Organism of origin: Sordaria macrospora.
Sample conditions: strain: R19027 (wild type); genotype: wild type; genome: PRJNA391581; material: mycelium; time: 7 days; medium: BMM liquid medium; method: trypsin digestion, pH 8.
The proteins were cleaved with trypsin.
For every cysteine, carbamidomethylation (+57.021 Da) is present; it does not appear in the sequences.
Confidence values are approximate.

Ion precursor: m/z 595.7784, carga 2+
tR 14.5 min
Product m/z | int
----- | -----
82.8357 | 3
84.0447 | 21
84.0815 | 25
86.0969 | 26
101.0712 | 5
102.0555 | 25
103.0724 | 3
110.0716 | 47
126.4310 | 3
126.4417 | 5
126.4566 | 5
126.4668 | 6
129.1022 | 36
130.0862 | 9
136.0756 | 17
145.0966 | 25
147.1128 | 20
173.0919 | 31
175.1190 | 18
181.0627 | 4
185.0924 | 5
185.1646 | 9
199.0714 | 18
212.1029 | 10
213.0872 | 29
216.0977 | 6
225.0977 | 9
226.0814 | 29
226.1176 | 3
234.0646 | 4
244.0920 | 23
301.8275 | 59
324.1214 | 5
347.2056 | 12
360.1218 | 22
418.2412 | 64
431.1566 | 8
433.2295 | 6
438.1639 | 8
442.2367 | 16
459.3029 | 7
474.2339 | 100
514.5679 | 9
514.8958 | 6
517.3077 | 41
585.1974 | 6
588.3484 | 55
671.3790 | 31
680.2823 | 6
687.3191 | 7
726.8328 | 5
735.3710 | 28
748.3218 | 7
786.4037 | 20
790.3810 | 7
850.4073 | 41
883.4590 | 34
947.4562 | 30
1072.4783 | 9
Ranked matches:
#1 ENPDM[Oxidation]AVATAR | 99%
Modifications: oxidation on M5; Theoretical neutral mass: 1189.5397 Da; Precursor error: +2.1 ppm; Share of listed intensity explained: 66%; Backbone bonds with an ion: 8 of 10; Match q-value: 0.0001; Protein match: E2 ubiquitin-conjugating enzyme (SMACR_05013, A0A8S9A2P7); Species: Sordaria macrospora; Neutral mass: 1189.542 Da; Stretches of unproven order: E1-N2, T9-A10
Annotated peaks: y9(2+) (474.2339), y4 (418.2412), y6 (588.3484), y5 (517.3077), y8 (850.4073), y9-CH4SO (883.4590), y7-CH4SO (671.3790), int(AT) (173.0919), y9 (947.4562), b2-H2O (226.0814), int(PD) (213.0872), y7 (735.3710), a1 (102.0555), int(AT-CO) (145.0966), b2 (244.0920), int(PDM[Oxidation]) (360.1218), E-H2O immonium (84.0447), y8-CH4SO (786.4037), y1 (175.1190), y9-CH4SO(2+) (442.2367), y3 (347.2056), int(NP) (212.1029), int(PDM[Oxidation]A) (431.1566), b4-H2O (438.1639), a2 (216.0977), b5-H2O (585.1974), b3-NH3 (324.1214), int(PD-CO) (185.0924)